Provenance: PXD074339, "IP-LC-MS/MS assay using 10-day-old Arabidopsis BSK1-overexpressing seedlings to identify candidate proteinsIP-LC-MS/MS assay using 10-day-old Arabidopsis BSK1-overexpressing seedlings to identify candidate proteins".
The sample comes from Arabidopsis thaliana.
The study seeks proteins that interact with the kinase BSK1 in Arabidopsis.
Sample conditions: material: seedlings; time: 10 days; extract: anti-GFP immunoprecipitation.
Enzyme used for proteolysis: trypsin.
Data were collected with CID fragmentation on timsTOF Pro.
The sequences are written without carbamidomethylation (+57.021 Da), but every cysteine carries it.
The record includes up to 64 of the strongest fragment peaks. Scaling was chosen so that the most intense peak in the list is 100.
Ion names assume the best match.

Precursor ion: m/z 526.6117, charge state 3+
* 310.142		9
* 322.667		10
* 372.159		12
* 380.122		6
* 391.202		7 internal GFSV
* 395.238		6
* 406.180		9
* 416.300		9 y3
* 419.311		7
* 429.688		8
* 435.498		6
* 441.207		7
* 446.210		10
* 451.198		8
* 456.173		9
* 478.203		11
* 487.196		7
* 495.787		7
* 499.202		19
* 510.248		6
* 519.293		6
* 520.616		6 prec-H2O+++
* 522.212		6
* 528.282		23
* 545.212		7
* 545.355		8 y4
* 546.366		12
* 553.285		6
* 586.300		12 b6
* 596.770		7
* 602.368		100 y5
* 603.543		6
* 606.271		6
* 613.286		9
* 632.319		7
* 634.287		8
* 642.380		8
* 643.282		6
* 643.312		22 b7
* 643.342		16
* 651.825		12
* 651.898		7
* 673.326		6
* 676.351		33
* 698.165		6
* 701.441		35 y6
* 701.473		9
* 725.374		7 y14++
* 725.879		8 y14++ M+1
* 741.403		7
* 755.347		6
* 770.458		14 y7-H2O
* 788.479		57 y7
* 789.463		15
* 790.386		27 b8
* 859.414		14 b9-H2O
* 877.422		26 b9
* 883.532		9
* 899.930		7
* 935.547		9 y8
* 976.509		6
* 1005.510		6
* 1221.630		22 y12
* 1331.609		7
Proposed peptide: KVEGGDGFSVGEIKR 99%
Modifications: none; Calculated monoisotopic mass: 1576.8209 Da; Share of listed intensity explained: 47%; Backbone bonds with an ion: 9 of 14; Source protein: Cyclin-dependent kinase F-1 (CDKF-1, O80345); Order not fixed by the main ion series: V2-E3, G4-D6, I13-R15